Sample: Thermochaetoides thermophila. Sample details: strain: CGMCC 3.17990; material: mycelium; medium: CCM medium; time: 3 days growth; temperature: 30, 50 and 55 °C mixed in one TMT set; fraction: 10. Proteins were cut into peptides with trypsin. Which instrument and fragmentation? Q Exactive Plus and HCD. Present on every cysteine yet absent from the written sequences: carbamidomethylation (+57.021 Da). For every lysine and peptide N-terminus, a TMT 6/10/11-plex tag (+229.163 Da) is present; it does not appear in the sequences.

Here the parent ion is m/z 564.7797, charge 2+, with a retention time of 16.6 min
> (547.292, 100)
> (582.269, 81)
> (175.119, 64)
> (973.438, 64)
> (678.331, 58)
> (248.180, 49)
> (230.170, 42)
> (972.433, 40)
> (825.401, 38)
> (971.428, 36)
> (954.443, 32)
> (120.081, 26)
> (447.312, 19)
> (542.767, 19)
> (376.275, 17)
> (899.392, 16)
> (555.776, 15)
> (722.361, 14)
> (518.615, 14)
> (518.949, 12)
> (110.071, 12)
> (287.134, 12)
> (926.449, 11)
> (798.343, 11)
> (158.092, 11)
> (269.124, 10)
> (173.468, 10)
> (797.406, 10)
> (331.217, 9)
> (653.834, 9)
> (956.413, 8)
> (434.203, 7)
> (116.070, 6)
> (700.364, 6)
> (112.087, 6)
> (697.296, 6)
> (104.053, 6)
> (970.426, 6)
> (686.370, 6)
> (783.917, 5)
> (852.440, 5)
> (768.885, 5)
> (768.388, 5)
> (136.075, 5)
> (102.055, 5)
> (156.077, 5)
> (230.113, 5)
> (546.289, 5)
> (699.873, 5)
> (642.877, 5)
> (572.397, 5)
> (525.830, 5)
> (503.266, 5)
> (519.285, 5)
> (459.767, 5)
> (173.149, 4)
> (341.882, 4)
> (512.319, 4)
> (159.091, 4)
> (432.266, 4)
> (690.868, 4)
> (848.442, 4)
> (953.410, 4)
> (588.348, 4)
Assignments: y1+ +R = 175.119, y4+ +MFE = 582.269, y5+ +D = 697.296, y6+ +T = 798.343, b1+ +T = 331.217, b2+ +T = 432.266, b3+ +D = 547.292, b4+ +M = 678.331, b5+ +F = 825.401, b6+ +E = 954.443, y1-NH3+ = 158.092, y2-NH3+ = 287.134, y3-NH3+ = 434.203, a5+ = 797.406, a6+ = 926.449, precursor-H2O++ = 555.776, Imm-E = 102.055, Imm-M = 104.053, Imm-R-NH3 = 112.087, Imm-F = 120.081, tag ion = 230.170
Putative IDs:
  TTDMFER	99%
Molecular formula: C45[13C]4H78N11[15N]O16S; Monoisotopic mass: 1127.5484 Da; Precursor mass error: -3.1 ppm; Matched intensity: 54%; Bond coverage: 6 of 6; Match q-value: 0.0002; From protein: Coatomer subunit delta (CTHT_0026330, G0S6I4); Observed mass: 1127.545 Da; Stretches of unproven order: none